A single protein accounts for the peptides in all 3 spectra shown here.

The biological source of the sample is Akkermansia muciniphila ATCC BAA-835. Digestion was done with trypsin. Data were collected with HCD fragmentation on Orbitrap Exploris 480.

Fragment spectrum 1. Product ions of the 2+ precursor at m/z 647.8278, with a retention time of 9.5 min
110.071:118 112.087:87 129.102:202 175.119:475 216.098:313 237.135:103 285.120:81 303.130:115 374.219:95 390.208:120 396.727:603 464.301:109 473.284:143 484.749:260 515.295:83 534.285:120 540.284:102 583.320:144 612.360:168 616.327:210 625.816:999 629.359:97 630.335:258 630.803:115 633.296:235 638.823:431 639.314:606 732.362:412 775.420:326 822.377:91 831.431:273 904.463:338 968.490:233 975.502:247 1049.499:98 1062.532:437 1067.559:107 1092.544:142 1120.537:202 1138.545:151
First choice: TNSAEYRVQAR (99%)
Matched peaks: 112.09 -> imm. R-NH3; 175.12 -> y1; 216.10 -> b2; 285.12 -> b3-H2O; 303.13 -> b3; 374.22 -> y3; 396.73 -> y6++; 473.28 -> y4; 540.28 -> y9++; 612.36 -> y5-NH3; 638.82 -> precursor-H2O++; 639.31 -> precursor-NH3++; 775.42 -> y6-NH3; 822.38 -> b7; 904.46 -> y7-NH3; 975.50 -> y8-NH3; 1049.50 -> b9; 1062.53 -> y9-NH3; 1092.54 -> a10; 1120.54 -> b10
Probably co-isolated: VKVHVVGADGTGR (2+, m/z 647.87): 390.21 -> y4; 464.30 -> b4; 633.30 -> y7; 732.36 -> y8; 831.43 -> y9; 968.49 -> y10; 1067.56 -> y11

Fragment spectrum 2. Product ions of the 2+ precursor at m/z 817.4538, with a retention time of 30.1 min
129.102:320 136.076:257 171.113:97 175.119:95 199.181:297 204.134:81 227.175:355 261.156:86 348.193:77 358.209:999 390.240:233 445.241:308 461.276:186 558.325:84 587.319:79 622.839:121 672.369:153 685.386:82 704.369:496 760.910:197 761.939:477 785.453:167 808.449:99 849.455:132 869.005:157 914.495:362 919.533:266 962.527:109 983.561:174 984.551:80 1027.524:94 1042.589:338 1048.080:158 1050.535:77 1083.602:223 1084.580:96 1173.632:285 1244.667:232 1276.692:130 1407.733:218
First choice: ILYAMKELNLSPGGK (99%)
Matched peaks: 129.10 -> y1-H2O; 136.08 -> imm. Y; 199.18 -> a2; 204.13 -> y2; 227.18 -> b2; 261.16 -> y3; 348.19 -> internal-LYA; 358.21 -> y4; 390.24 -> b3; 445.24 -> y5; 461.28 -> b4; 558.33 -> y6; 587.32 -> y11++; 622.84 -> y12++; 672.37 -> y7; 704.37 -> y13++; 760.91 -> y14++; 785.45 -> y8; 808.45 -> precursor-H2O++; 849.46 -> b7; 914.50 -> y9; 1042.59 -> y10; 1173.63 -> y11; 1244.67 -> y12; 1276.69 -> b11; 1407.73 -> y13

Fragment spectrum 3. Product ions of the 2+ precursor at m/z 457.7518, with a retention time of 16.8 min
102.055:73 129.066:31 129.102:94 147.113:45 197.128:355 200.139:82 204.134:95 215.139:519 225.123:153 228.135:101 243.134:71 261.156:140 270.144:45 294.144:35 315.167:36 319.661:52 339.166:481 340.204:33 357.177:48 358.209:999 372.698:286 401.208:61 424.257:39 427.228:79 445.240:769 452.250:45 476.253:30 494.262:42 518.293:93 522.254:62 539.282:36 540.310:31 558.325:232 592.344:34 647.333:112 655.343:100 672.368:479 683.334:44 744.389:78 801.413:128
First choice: ELNLSPGGK (99%)
Matched peaks: 102.06 -> a1; 129.10 -> y1-H2O; 147.11 -> y1; 200.14 -> internal-LN-CO; 204.13 -> y2; 215.14 -> a2; 225.12 -> b2-H2O; 228.14 -> internal-LN; 243.13 -> b2; 261.16 -> y3; 315.17 -> internal-NLS; 339.17 -> b3-H2O; 357.18 -> b3; 358.21 -> y4; 427.23 -> y5-H2O; 445.24 -> y5; 452.25 -> b4-H2O; 539.28 -> b5-H2O; 540.31 -> y6-H2O; 558.33 -> y6; 655.34 -> y7-NH3; 672.37 -> y7
Probably co-isolated: LGPEEITR (2+, m/z 457.75): 518.29 -> y4; 647.33 -> y5; 744.39 -> y6; 801.41 -> y7

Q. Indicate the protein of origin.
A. DNA topoisomerase (ATP-hydrolyzing) (Amuc_1286, B2URM6).

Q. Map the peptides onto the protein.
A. ILYAMKELNLSPGGK (46-60), ELNLSPGGK (52-60), TNSAEYRVQAR (538-548).

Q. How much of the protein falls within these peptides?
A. Residues covered: 26; residues in the protein: 873; coverage: 3%.